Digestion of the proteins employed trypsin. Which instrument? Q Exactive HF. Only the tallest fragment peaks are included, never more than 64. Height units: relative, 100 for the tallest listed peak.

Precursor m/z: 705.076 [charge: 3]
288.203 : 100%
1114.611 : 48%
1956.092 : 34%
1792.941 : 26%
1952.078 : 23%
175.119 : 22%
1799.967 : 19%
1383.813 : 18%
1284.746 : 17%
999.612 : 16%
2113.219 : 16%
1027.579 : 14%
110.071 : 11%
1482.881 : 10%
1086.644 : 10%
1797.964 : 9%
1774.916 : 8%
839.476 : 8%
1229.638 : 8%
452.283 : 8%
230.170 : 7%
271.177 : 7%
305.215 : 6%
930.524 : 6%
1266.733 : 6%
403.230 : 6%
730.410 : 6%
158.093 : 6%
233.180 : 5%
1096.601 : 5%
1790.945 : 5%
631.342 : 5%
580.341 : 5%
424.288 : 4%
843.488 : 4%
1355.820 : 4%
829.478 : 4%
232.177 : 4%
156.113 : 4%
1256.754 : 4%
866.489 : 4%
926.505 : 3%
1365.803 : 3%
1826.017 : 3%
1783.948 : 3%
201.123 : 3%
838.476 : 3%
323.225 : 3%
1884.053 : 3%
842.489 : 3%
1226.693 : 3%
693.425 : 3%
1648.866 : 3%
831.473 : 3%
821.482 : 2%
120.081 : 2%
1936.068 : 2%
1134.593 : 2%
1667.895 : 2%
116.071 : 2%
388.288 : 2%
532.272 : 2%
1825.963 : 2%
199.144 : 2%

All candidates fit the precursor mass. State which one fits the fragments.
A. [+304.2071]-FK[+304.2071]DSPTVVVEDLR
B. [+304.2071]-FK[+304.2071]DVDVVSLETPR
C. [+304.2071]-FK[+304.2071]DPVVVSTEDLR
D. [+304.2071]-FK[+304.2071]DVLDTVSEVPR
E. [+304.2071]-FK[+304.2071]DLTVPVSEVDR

Candidate A, [+304.2071]-FK[+304.2071]DSPTVVVEDLR.

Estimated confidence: high
Fragment matches: 288.203 -> y2, 1114.611 -> y10, 175.119 -> y1, 1383.813 -> b7, 1284.746 -> b6, 999.612 -> b3, 2113.219 -> parent, 1027.579 -> y9, 1482.881 -> b8, 1086.644 -> b4, 1229.638 -> y11, 452.283 -> b1, 271.177 -> y2-17, 305.215 -> tag ion, 930.524 -> y8, 1266.733 -> b6-18, 403.230 -> y3, 730.410 -> y6, 158.093 -> y1-17, 1096.601 -> y10-18, 631.342 -> y5, 424.288 -> a1, 1355.820 -> a7, 829.478 -> y7, 1256.754 -> a6, 1365.803 -> b7-18, 1826.017 -> b11, 201.123 -> internal TV, 831.473 -> y12^2+, 120.081 -> Imm-F, 532.272 -> y4, 199.144 -> internal VV